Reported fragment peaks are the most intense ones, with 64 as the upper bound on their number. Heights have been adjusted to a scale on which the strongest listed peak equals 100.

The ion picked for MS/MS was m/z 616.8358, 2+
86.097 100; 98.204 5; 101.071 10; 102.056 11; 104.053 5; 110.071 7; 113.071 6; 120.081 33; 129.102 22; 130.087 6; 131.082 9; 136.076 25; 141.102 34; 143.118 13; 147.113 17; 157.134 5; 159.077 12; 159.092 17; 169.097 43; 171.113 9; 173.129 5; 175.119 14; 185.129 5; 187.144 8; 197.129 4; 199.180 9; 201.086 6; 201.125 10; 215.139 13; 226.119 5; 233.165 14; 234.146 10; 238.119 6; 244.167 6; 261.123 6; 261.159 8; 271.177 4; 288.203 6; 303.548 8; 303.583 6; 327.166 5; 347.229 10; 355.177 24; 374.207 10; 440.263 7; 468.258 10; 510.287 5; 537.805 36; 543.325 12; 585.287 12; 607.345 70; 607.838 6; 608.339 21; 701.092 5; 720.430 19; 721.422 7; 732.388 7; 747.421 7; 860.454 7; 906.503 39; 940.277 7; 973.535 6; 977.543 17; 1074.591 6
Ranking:
#1 GTPAWIPYLSK, 99%
Modified residues: none; Formula: C60H89N13O15; Theoretical neutral mass: 1231.6601 Da; Precursor error: -2.5 ppm; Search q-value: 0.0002; Source protein: Aldehyde dehydrogenase family 16 member A1 (ALDH16A1, A6QR56); Taxon: Bos taurus
Fragment ions:
* 86.097 = immonium L/I
* 129.102 = y1-H2O
* 130.087 = y1-NH3
* 131.082 = a2
* 136.076 = immonium Y
* 141.102 = internal PA-CO
* 147.113 = y1
* 159.077 = b2
* 159.092 = immonium W
* 169.097 = internal PA
* 173.129 = internal LS-CO
* 201.125 = internal LS
* 234.146 = y2
* 238.119 = b3-H2O
* 261.123 = internal PY
* 327.166 = b4
* 347.229 = y3
* 355.177 = internal PAW
* 374.207 = internal IPY
* 468.258 = internal PAWI
* 510.287 = y4
* 537.805 = y9 2+
* 607.345 = y5
* 607.838 = precursor-H2O 2+
* 720.430 = y6
* 906.503 = y7
* 977.543 = y8
* 1074.591 = y9

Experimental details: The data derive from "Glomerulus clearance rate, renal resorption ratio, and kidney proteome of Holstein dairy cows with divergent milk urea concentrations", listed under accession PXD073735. The origin of the sample is Bos taurus. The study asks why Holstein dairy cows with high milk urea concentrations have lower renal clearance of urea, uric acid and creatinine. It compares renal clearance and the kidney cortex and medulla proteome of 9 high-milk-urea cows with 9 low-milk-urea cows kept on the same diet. Sample conditions: strain: German Holstein; material: kidney cortex and medulla; medium: total mixed ration, 15% crude protein. Peptides were generated by digestion with trypsin. Data acquired on Q Exactive HF.